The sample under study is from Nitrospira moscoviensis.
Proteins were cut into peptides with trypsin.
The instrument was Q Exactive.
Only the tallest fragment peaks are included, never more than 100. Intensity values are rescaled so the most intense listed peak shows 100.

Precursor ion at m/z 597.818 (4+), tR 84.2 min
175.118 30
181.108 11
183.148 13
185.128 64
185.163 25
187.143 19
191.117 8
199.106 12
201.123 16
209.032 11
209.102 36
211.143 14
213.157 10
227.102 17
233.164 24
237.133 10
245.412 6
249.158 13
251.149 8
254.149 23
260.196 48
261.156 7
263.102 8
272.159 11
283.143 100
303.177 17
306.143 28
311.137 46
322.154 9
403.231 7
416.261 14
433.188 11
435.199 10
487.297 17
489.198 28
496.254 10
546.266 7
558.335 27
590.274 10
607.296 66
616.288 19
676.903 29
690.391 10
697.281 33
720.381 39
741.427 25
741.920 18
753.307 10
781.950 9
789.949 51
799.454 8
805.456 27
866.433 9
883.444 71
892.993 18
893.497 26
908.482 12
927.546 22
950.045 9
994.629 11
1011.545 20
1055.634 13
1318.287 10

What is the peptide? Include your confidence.
- HAPEFDLPESDRPILLAAIGAR 0.99

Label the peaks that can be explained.
y1 175.118; a2 181.108; b2 209.102; y3 303.177; y4 416.261; b4 435.199; y5 487.297; PEFD internal 489.198; y6 558.335; y13^2 676.903; y14^2 741.427; y15^2 789.949; y10 994.629

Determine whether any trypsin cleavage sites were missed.
Zero.

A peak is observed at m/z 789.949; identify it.
The m/z 789.949 peak is y15^2, meaning the last 15 residues (PESDRPILLAAIGAR), charge 2+.